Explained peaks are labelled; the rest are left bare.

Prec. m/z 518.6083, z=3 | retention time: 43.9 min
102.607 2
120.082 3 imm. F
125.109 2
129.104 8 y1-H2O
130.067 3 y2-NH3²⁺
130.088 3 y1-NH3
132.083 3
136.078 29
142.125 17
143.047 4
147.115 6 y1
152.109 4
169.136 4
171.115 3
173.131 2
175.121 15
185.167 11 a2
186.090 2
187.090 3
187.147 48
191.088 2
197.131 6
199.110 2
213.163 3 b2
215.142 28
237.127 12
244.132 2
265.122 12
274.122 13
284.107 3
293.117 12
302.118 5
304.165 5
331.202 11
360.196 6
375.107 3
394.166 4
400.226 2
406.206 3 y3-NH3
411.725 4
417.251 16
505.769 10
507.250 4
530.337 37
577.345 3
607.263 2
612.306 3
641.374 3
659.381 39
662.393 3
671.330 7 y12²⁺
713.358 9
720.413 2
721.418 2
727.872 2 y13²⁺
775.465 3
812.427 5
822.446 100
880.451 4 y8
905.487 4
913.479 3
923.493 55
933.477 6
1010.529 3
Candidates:
1) VLSMDKTDVAAFEK - very likely
Modifications: none
Elemental formula: C68H112N16O23S
Monoisotopic mass: 1552.7807 Da
Mass error: +14.4 ppm
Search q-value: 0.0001
Order not fixed by the main ion series: S3-K6, T7-E13
Likely interfering peptide: ITYEIIER, charge 2, m/z 518.80; its peaks: 175.12 is y1 | 215.14 is b2 | 304.17 is y2 | 417.25 is y3 | 507.25 is b4 | 530.34 is y4 | 659.38 is y5 | 822.45 is y6 | 923.49 is y7

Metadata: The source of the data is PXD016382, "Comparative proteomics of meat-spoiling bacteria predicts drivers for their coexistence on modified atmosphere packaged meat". Protease used: trypsin. Instrument: Q Exactive HF-X; fragmentation: HCD.